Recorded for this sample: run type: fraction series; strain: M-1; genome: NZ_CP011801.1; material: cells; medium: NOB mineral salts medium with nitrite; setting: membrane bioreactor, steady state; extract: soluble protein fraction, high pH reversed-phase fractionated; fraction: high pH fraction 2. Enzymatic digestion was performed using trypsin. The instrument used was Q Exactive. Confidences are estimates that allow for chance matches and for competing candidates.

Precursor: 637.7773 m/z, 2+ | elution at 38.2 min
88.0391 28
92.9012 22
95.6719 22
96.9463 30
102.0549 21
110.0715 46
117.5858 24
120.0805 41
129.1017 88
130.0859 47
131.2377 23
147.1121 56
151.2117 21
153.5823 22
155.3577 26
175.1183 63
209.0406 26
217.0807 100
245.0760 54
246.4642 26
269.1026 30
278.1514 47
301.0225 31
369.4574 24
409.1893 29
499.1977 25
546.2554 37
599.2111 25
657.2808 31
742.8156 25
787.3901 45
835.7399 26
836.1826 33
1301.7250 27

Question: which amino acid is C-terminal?
Lysine (K).

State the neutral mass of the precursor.
Result 1273.540 Da; calc: (m/z − 1.00728) × 2.

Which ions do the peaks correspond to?
147.1121 y1 +K; 278.1514 y2 +M; 409.1893 y3 +M; 546.2554 y4 +H; 787.3901 y6 +LQ; 245.0760 b2 +DE; 499.1977 b8^2+; 129.1017 y1-18; 130.0859 y1-17; 657.2808 y5-17; 88.0391 a1; 217.0807 a2; 269.1026 int HM; 102.0549 immonium E; 110.0715 immonium H

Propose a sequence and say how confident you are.
1. DENELQHMMK (high)

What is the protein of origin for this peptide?
1-deoxy-D-xylulose-5-phosphate synthase (dxs, A0A0K2G973), residues 449 to 458.

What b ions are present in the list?
b2 and b8.